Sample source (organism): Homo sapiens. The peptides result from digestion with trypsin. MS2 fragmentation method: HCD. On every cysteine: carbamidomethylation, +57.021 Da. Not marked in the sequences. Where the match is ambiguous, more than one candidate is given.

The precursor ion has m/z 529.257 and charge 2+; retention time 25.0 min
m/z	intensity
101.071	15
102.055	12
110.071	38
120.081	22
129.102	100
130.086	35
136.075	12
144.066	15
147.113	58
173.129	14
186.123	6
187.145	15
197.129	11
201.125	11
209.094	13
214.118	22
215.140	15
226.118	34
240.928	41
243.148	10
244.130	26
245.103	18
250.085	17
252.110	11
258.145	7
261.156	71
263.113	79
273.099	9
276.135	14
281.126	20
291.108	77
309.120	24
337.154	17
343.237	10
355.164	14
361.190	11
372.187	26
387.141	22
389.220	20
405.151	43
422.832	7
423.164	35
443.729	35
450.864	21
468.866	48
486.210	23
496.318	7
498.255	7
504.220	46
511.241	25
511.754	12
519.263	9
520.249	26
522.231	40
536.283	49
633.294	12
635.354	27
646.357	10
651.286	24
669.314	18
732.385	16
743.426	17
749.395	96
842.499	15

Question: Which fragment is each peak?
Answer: y1 (147.113); y2 (261.156); y4 (536.283); y5 (635.354); y6 (749.395); y7++ (443.729); b2 (309.120); b3 (423.164); b4 (522.231); y1-H2O (129.102); y1-NH3 (130.086); y2-H2O (243.148); y2-NH3 (244.130); y3-NH3 (372.187); y4-NH3 (519.263); b2-H2O (291.108); b3-H2O (405.151); b4-H2O (504.220); b5-H2O (651.286); a1 (144.066); a2 (281.126); parent-H2O++ (520.249); int(NV-CO) (186.123); int(NV) (214.118); int(HN) (252.110); int(FQ) (276.135); int(NVF) (361.190); immonium Q (101.071); immonium E (102.055); immonium H (110.071); immonium F (120.081)

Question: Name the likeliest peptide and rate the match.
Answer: [+42.0106]-EHNVFQNK (99%)

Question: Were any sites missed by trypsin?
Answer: Count: 0.